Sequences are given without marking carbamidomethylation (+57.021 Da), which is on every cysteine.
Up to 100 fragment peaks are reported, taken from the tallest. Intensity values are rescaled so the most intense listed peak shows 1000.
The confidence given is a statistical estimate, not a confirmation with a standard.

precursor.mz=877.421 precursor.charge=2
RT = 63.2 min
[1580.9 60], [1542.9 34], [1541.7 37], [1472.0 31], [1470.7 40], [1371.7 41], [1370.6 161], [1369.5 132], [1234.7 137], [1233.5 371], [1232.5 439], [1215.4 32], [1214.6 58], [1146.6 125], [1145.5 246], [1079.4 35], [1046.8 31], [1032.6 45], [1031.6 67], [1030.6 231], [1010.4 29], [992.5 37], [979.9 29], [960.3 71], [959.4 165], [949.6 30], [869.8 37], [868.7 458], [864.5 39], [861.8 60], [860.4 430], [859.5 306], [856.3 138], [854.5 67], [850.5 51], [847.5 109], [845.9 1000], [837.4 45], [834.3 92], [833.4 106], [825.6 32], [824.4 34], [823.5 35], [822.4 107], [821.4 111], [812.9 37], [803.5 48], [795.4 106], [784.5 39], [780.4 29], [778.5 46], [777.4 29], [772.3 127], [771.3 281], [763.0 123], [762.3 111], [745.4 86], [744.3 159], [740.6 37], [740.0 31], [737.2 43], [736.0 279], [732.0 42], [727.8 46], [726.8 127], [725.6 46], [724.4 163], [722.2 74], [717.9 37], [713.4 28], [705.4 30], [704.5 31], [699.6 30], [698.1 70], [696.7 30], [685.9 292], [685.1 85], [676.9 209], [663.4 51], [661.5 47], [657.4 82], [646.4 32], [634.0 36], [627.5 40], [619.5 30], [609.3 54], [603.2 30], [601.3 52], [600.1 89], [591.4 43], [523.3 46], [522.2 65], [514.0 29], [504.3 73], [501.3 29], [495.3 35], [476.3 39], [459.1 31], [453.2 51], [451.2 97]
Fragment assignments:
m/z 453.2: y3+ +MFR
m/z 657.4: y5+ +GF
m/z 744.3: y6+ +S
m/z 959.4: y8+ +SQ
m/z 1030.6: y9+ +A
m/z 1145.5: y10+ +D
m/z 1232.5: y11+ +S
m/z 1369.5: y12+ +H
m/z 1470.7: y13+ +T
m/z 736.0: y13++
m/z 1541.7: y14+ +A
m/z 771.3: y14++
m/z 821.4: y15++ +V
m/z 609.3: b6+
m/z 724.4: b7+ +D
m/z 795.4: b8+ +A
m/z 1010.4: b10+ +SQ
m/z 1214.6: y11-H2O+
m/z 726.8: y13-H2O++
m/z 504.3: b5-H2O+
m/z 591.4: b6-H2O+
m/z 777.4: b8-H2O+
m/z 992.5: b10-H2O+
m/z 1079.4: b11-H2O+
m/z 868.7: precursor-H2O++
m/z 725.6: b7+ isotope
m/z 745.4: y6+ isotope
m/z 960.3: y8+ isotope
m/z 1031.6: y9+ isotope
m/z 1146.6: y10+ isotope
m/z 1233.5: y11+ isotope
m/z 1542.9: y14+ isotope
Sequences that fit: {"IVATHSDASQSGFMFR": "high"}
Modifications: none | Chemical formula: C76H116N22O24S | Calculated mass: 1752.8254 Da | Share of listed intensity explained: 43% | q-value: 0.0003 | Organism: Thermaerobacillus caldiproteolyticus | Order not shown by the fragments: S9-Q10, G12-F13, M14-R16

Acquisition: The sample derives from Thermaerobacillus caldiproteolyticus. Sample conditions: strain: 1A02591; material: culture supernatant (secretome); medium: casein medium (0.3% casein, 0.2% yeast extract, artificial seawater, pH 7.5); time: 12 h growth at 55°C; extract: TCA/acetone precipitated proteins, trypsin digest; genome: JAEILW000000000. Proteolysis was carried out with trypsin. Setup: LTQ Orbitrap Elite, CID. Expect fragment mass errors of up to 0.5 m/z.